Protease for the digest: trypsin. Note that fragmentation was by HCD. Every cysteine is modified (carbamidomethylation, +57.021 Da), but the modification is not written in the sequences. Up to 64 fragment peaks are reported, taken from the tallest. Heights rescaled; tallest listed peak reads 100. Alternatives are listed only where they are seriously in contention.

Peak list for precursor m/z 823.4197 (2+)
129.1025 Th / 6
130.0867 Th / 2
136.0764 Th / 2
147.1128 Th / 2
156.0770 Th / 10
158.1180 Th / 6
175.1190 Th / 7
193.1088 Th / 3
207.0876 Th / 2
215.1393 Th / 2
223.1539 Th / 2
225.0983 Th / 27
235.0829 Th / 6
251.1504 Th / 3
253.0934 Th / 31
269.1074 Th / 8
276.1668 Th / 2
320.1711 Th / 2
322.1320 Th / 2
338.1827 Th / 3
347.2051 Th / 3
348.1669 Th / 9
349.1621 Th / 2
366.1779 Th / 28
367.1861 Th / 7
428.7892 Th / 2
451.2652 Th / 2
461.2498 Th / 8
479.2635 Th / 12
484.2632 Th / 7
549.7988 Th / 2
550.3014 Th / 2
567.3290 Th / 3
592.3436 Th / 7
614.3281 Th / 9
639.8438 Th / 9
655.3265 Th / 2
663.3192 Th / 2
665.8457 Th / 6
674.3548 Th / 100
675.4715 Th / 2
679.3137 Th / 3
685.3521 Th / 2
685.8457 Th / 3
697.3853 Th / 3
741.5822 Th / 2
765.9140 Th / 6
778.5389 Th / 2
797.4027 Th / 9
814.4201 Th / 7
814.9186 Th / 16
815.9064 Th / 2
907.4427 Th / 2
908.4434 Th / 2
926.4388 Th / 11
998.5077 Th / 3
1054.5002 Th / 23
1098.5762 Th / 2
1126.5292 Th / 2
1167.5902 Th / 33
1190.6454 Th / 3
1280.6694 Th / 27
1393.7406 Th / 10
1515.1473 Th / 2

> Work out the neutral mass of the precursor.
The neutral mass is 1644.825 Da, from (m/z − 1.00728) × 2.

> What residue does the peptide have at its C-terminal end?
That is arginine (R).

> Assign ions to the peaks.
175.1190 y1+ +R; 276.1668 y2+ +T; 347.2051 y3+ +A; 484.2632 y4+ +H; 797.4027 y7+ +NAQ; 926.4388 y8+ +E; 1054.5002 y9+ +Q; 1167.5902 y10+ +L; 1280.6694 y11+ +I; 1393.7406 y12+ +I; 697.3853 y12++; 765.9140 y13++ +H; 253.0934 b2+ +N[Deamidated]H; 366.1779 b3+ +I; 479.2635 b4+ +I; 592.3436 b5+ +L; 685.8457 b12++; 908.4434 y8-H2O+; 235.0829 b2-H2O+; 348.1669 b3-H2O+; 461.2498 b4-H2O+; 225.0983 a2+; 338.1827 a3+; 451.2652 a4+; 814.4201 parent-H2O++; 814.9186 parent-NH3++; 223.1539 internal-HI-CO; 251.1504 internal-HI

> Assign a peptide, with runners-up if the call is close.
N[Deamidated]HIILQENAQHATR
Match confidence: 0.99

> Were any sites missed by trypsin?
None were missed.

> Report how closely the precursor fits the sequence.
Calculated m/z 823.4239 implies an error of -5.1 ppm.

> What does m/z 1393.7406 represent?
What appears at m/z 1393.7406 is y12+, namely the last 12 residues (IILQENAQHATR), charge 1+.

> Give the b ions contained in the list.
b2, b3, b4, b5 and b12.